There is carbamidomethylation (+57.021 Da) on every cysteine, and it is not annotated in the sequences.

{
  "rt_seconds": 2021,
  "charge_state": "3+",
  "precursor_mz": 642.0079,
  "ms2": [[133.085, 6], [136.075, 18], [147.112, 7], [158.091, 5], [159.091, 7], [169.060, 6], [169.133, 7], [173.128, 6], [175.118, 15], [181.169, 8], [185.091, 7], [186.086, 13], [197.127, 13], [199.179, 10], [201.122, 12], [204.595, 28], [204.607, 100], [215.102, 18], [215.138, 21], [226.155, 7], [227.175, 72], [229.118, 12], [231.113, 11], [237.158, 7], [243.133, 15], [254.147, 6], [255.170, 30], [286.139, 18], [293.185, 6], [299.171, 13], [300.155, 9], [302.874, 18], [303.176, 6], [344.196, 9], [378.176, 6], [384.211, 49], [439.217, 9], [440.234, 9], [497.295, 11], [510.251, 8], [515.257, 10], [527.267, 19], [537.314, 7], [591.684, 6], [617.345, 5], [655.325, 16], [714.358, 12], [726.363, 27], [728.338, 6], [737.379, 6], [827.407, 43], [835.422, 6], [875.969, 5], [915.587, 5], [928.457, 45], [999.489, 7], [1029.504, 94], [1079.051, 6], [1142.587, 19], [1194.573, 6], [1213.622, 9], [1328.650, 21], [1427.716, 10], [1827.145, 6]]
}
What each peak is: 175.12: y1 +R; 303.18: y2 +Q; 440.23: y3 +H; 527.27: y4 +S; 655.33: y5 +Q; 726.36: y6 +A; 827.41: y7 +T; 928.46: y8 +T; 1029.50: y9 +T; 515.26: y9^2+; 1142.59: y10 +I; 1213.62: y11 +A; 1328.65: y12 +D; 1427.72: y13 +V; 714.36: y13^2+; 835.42: y15^2+ +EI; 255.17: b2 +(+42.01)-IV; 384.21: b3 +E; 497.30: b4 +I; 158.09: y1-NH3; 237.16: b2-H2O; 227.18: a2; 197.13: internal-IT-H2O; 201.12: internal-VE-CO; 215.10: internal-VD; 215.14: internal-IT; 229.12: internal-VE; 243.13: internal-EI; 286.14: internal-VDA; 300.16: internal-DAI
Match: (+42.01)-IVEIVDAITTTAQSHQR (80%)
Measured neutral mass: 1923.002 Da

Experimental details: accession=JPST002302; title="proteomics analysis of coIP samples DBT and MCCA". The sample was obtained from Mus musculus. Co-immunoprecipitation proteomics from mouse hearts to examine interaction partners of BCKDH complex component DBT and of MCCA in wild type versus mitolnc-deficient mice. Specific antibody pull-downs are compared with IgG control pull-downs, with three biological replicates per group, each analysed as several runs. Sample details: genotype: wild type; treatment: anti-MCCA antibody pull-down. The digesting enzyme was trypsin. Recorded with HCD fragmentation (instrument: Q Exactive).